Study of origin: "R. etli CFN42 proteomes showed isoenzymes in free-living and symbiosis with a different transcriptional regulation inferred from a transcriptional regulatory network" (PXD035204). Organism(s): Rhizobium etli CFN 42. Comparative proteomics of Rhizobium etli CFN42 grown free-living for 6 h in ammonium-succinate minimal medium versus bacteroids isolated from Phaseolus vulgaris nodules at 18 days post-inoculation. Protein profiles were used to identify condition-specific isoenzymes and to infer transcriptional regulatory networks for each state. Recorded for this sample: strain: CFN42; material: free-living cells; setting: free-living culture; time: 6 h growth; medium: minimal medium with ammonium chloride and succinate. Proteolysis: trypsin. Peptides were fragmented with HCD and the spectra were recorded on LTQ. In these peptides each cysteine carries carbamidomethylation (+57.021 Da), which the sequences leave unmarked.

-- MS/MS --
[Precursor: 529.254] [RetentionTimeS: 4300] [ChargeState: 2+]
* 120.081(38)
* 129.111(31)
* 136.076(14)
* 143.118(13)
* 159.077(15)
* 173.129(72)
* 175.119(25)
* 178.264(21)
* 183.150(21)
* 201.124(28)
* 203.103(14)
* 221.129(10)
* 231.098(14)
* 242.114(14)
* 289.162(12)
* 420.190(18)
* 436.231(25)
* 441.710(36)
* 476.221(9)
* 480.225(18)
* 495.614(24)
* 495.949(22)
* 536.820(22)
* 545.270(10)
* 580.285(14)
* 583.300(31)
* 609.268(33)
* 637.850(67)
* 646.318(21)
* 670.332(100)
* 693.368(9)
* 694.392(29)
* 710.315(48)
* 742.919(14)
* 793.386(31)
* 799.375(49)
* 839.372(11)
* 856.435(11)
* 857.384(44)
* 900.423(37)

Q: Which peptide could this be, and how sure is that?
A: SLFTEAM(ox)SR
Assignment confidence: very strong
Next best: n/a

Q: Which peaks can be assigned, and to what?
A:
Imm-F: 120.081
a2: 173.129
y1: 175.119
b2: 201.124
y7-H2O 2+: 420.190
y4: 480.225
y5-CH4SO: 545.270
y5: 609.268
y6-CH4SO: 646.318
y6: 710.315
y7-CH4SO: 793.386
y7-H2O: 839.372
y7: 857.384

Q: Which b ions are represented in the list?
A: b2.

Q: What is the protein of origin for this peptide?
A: 2-oxoadipate dioxygenase/decarboxylase (RHE_CH04053, Q2K2Y9), residues 13 to 21.

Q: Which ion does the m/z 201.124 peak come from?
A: The signal at m/z 201.124 corresponds to b2, namely the first 2 residues (SL), charge 1+.